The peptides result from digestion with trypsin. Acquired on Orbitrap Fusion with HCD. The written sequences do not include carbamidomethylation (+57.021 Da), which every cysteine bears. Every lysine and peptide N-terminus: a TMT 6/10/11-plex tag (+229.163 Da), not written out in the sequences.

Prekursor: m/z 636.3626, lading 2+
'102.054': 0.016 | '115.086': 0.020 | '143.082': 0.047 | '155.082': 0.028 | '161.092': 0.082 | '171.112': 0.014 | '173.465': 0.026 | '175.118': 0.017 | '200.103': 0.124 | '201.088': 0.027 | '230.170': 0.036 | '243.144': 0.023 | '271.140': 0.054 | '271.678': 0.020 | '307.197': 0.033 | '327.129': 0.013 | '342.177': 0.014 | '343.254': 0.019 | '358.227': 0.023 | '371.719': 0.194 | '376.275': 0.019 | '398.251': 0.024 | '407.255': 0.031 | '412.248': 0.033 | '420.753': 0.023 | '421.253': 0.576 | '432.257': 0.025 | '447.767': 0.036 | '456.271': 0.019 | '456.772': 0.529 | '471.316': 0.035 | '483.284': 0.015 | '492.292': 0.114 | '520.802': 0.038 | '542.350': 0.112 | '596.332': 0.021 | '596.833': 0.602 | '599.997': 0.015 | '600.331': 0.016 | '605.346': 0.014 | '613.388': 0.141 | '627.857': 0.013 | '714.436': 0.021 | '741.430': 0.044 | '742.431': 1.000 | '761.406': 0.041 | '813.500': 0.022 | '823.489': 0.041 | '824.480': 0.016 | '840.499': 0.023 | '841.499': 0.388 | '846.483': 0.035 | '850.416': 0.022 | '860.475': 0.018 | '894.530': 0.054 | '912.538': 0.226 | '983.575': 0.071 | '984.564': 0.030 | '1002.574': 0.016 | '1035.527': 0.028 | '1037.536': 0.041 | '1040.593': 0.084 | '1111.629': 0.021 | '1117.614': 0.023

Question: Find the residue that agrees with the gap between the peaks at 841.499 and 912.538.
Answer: Spacing 71.039 -> alanine (A), residue mass 71.037.

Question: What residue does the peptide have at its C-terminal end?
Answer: A = alanine.

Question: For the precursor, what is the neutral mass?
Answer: In daltons, 1270.711, from (m/z − 1.00728) × 2.

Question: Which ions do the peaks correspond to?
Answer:
y2	161.092
b1	358.227
b2	471.316
b3	542.350
b4	613.388
b5	742.431
b6	841.499
b7	912.538
b8	983.575
b9	1040.593
b10	1111.629
y2-H2O	143.082
y4-H2O	271.140
b6-H2O	823.489
b6-NH3	824.480
b7-H2O	894.530
a5	714.436
a6	813.500
VA internal	171.112
AAG internal	200.103
AE internal	201.088
immonium E	102.054
cleaved tag	230.170

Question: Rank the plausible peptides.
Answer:
#1 QLAAEVAAGAAA: confident, 99%